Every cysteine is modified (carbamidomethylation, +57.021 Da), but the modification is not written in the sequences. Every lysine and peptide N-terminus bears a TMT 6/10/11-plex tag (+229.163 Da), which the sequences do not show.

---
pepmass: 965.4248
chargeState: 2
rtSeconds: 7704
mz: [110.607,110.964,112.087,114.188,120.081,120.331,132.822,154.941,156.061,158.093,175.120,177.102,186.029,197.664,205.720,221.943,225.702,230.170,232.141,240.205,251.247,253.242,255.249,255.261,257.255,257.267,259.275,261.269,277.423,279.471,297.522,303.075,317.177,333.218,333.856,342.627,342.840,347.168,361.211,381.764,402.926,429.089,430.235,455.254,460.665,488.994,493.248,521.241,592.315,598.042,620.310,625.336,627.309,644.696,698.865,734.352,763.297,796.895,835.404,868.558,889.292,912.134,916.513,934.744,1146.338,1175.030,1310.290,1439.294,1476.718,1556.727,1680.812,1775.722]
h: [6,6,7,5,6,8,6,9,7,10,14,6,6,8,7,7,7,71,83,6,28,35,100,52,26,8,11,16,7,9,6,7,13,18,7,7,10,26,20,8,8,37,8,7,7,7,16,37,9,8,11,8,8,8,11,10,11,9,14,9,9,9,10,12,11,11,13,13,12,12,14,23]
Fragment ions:
175.120,y(1) +R
232.141,y(2) +G
347.168,y(3) +D
361.211,b(1) +M
521.241,b(2) +C
620.310,b(3) +V
734.352,b(4) +N
835.404,b(5) +T
158.093,y(1)-NH3
763.297,y(8)-NH3
333.218,a(1)
493.248,a(2)
592.315,a(3)
112.087,immonium R-NH3
120.081,immonium F
230.170,whole tag
Top hit: MCVNTEWGGFGDDGR (near certain)
Modifications: only the fixed ones
Molecular formula: C78[13C]4H121N22[15N]O27S2
Monoisotopic mass: 1928.8348 Da
Error: +0.1 ppm
Explained intensity: 33%
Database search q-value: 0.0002
Stretches of unproven order: E6-D12

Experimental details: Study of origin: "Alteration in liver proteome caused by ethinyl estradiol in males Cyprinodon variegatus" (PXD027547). The sample was sourced from Cyprinodon variegatus. Sample conditions: run type: fraction series; material: liver; sex: male; TMT mix: 5 ethinyl estradiol 100 ng/L pools and 5 solvent control (DMSO) pools; time: 7 days exposure. Protease for the digest: trypsin. MS used: LTQ Orbitrap Elite.